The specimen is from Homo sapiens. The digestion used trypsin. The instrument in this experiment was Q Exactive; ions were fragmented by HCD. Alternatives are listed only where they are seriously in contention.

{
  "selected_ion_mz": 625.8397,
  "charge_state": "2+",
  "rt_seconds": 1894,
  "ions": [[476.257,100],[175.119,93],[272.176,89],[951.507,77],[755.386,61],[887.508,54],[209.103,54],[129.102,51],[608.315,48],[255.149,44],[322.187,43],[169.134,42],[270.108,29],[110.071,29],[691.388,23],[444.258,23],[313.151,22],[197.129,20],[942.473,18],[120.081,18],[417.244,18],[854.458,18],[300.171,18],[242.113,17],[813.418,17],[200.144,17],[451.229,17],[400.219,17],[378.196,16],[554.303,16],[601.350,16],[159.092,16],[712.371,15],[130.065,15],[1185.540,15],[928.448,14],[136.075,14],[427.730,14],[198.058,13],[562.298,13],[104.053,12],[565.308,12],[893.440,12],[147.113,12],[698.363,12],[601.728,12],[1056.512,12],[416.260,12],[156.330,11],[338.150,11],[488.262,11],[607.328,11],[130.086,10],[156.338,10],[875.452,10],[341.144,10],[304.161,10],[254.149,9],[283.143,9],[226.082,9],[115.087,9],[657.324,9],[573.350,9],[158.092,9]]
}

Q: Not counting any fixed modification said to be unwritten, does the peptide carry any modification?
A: Yes. Modification(s): oxidation on M9.

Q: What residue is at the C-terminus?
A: Lysine [K].

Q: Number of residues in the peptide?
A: 11 residues.

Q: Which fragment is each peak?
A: Imm-M at 104.053 | Imm-H at 110.071 | y1-H2O at 129.102 | y1-NH3 at 130.086 | y1 at 147.113 | Imm-W at 159.092 | int PVG at 254.149 | a2 at 272.176 | b2 at 300.171 | y7^2+ at 378.196 | y8^2+ at 427.730 | y9-CH4SO^2+ at 444.258 | y9^2+ at 476.257 | int PVGPH at 488.262 | y7-CH4SO at 691.388 | y6 at 698.363 | y7 at 755.386 | y8 at 854.458 | y9-CH4SO at 887.508 | y9 at 951.507

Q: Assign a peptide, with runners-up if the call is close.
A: WLPVGPHIM[Oxidation]GK (99%)

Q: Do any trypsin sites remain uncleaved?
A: Zero missed sites.

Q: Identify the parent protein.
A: Thiol S-methyltransferase TMT1B (TMT1B, Q6UX53), residues 231 to 241.